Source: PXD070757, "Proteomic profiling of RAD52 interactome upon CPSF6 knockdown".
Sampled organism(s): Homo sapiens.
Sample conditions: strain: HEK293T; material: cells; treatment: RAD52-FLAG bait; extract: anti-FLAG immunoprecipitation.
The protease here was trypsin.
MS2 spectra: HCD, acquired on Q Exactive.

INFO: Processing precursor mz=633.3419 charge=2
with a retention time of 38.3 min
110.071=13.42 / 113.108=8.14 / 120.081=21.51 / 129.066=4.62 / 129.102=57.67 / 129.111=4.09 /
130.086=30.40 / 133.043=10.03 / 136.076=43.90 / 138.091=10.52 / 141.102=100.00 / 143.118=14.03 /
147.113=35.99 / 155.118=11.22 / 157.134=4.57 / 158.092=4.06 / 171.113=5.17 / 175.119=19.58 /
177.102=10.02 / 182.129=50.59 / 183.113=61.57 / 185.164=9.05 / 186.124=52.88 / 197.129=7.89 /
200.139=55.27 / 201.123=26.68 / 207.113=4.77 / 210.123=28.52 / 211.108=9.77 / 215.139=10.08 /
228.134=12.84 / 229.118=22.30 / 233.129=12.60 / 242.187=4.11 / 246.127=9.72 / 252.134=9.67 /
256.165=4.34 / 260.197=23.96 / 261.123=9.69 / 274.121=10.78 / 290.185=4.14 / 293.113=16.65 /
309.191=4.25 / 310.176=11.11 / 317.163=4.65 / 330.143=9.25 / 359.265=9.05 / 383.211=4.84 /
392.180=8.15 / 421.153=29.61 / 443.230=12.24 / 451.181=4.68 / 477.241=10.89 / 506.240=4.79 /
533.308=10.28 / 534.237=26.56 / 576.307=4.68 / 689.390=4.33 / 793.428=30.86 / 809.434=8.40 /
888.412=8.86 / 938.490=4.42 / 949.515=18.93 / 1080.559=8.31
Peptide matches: {"(cam)-KMGVPYC(cam)IIK": 0.65, "K(cam)MGVPYC(cam)IIK": 0.25}
Positional isomers that this scan does not fully resolve.
Protein's organism: Homo sapiens
Fragment annotation (top candidate): [(147.113, "y1"), (260.197, "y2"), (533.308, "y4"), (793.428, "y6"), (949.515, "y8"), (1080.559, "y9"), (186.124, "b1"), (317.163, "b2"), (129.102, "y1-H2O"), (130.086, "y1-NH3"), (242.187, "y2-H2O"), (421.153, "PYC(cam) internal"), (534.237, "PYC(cam)I internal"), (133.043, "imm(C(cam))"), (136.076, "imm(Y)")]